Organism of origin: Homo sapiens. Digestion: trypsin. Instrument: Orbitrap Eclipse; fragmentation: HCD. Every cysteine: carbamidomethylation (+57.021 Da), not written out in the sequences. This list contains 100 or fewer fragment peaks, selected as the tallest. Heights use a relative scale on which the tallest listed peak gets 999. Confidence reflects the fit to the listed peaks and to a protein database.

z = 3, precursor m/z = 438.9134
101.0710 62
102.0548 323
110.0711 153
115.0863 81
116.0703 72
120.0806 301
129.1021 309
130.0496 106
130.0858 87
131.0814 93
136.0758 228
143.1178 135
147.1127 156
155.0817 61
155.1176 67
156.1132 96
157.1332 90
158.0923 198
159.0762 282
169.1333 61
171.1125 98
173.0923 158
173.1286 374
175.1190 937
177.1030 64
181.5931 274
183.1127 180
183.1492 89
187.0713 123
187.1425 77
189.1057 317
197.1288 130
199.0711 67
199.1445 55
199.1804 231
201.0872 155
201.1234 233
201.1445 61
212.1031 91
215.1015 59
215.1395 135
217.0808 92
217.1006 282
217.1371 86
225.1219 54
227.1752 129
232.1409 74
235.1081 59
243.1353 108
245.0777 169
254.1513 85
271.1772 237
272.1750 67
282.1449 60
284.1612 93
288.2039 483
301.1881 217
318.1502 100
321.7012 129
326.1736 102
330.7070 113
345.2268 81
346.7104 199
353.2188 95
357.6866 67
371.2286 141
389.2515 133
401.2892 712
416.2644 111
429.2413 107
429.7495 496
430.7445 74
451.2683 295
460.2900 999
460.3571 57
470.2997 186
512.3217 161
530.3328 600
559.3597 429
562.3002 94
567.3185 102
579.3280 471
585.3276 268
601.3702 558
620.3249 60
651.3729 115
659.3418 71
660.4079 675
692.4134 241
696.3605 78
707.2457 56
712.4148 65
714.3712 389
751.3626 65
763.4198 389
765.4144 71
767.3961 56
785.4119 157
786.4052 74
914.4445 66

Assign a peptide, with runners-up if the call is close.
KLEVN[Deamidated]EAELLR
Estimated confidence: high, 99%

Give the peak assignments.
- 175.1190: y1
- 288.2039: y2
- 401.2892: y3
- 530.3328: y4
- 601.3702: y5
- 301.1881: y5++
- 371.2286: b3
- 470.2997: b4
- 585.3276: b5
- 714.3712: b6
- 357.6866: b6++
- 785.4119: b7
- 914.4445: b8
- 158.0923: y1-NH3
- 271.1772: y2-NH3
- 512.3217: y4-H2O
- 353.2188: b3-H2O
- 567.3185: b5-H2O
- 284.1612: b5-H2O++
- 696.3605: b6-H2O
- 767.3961: b7-H2O
- 562.3002: b10-NH3++
- 102.0548: imm E

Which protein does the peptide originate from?
Caveolae-associated protein 1 (CAVIN1, Q6NZI2), residues 137 to 147.

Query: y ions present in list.
y1, y2, y3, y4 and y5.

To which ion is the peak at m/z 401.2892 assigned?
At m/z 401.2892 the ion is y3, which denotes the last 3 residues (LLR), charge 1+.